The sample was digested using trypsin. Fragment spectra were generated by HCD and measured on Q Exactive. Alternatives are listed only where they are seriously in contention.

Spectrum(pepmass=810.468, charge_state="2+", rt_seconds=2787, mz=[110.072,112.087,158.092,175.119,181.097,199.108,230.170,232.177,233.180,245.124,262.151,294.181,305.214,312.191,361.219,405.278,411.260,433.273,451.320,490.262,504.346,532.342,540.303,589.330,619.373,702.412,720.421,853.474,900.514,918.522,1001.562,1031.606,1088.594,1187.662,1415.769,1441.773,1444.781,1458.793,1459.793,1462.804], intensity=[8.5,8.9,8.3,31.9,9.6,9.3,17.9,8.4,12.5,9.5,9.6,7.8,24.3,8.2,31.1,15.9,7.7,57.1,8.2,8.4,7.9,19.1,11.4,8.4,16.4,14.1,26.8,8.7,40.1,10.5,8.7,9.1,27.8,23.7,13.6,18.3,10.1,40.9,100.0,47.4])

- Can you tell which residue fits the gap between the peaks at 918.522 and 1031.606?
  Subtraction gives 113.084, which matches the residue mass of leucine or isoleucine (L/I) (113.084).

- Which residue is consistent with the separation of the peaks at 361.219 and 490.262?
  They sit 129.043 apart, and that matches glutamate (E) (residue mass 129.043).

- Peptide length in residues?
  A total of 12 residues.

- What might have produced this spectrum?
  [+304.2071]-QVSTPTLVEVSR (99%)

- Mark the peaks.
  175.119 -> y1 | 262.151 -> y2 | 361.219 -> y3 | 490.262 -> y4 | 589.330 -> y5 | 702.412 -> y6 | 900.514 -> y8 | 1001.562 -> y9 | 1088.594 -> y10 | 1187.662 -> y11 | 433.273 -> b1 | 532.342 -> b2 | 619.373 -> b3 | 720.421 -> b4 | 918.522 -> b6 | 1031.606 -> b7 | 158.092 -> y1-17 | 245.124 -> y2-17 | 405.278 -> a1 | 504.346 -> a2 | 181.097 -> internal TP-18 | 199.108 -> internal TP | 294.181 -> internal PTL-18 | 312.191 -> internal PTL | 411.260 -> internal PTLV | 540.303 -> internal PTLVE | 112.087 -> imm. R-17 | 305.214 -> whole tag